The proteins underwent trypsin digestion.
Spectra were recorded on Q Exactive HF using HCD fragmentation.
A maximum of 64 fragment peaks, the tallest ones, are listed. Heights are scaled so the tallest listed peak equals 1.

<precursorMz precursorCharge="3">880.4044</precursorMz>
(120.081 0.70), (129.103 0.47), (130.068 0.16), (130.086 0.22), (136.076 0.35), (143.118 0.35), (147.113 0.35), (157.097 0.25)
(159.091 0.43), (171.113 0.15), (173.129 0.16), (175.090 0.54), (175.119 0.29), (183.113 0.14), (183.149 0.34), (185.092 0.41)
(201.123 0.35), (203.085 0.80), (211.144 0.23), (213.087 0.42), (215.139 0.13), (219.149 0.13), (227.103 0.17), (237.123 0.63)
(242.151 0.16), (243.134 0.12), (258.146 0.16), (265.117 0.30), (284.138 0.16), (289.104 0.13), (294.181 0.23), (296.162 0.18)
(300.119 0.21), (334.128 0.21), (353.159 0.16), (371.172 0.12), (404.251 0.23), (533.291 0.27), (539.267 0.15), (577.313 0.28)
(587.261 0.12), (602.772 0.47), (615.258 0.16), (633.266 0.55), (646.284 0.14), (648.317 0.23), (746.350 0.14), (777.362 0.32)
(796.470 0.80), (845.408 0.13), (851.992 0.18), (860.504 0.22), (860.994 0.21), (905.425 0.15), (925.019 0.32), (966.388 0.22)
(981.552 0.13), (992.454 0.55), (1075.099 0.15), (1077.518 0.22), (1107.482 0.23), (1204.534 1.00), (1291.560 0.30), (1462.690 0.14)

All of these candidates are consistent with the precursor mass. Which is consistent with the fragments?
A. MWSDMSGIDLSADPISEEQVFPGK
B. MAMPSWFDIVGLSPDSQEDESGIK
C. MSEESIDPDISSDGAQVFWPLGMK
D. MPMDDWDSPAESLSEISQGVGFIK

Answer: B, MAMPSWFDIVGLSPDSQEDESGIK. Per candidate, the matched b and y ions number 1 for A, 15 for B, 2 for C and 1 for D.

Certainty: 99%
Peak labels: F immonium at 120.08 | y_1-H2O+ at 129.10 | y_1-NH3+ at 130.09 | int. GL-CO at 143.12 | y_1+ at 147.11 | int. VG at 157.10 | W immonium at 159.09 | int. GL at 171.11 | int. LS-CO at 173.13 | a_2+ at 175.09 | int. LS-H2O at 183.11 | int. PS at 185.09 | int. LS at 201.12 | b_2+ at 203.09 | int. PD at 213.09 | y_5-H2O++ at 258.15 | int. SPD at 300.12 | b_3+ at 334.13 | int. PSW-H2O at 353.16 | int. PSW at 371.17 | y_4+ at 404.25 | y_5+ at 533.29 | y_11++ at 602.77 | int. PSWFD at 633.27 | y_12++ at 646.28 | y_6+ at 648.32 | int. PSWFDI at 746.35 | y_7+ at 777.36 | y_8+ at 905.43 | b_8+ at 966.39 | y_9+ at 992.45 | y_10+ at 1107.48 | y_11+ at 1204.53 | y_12+ at 1291.56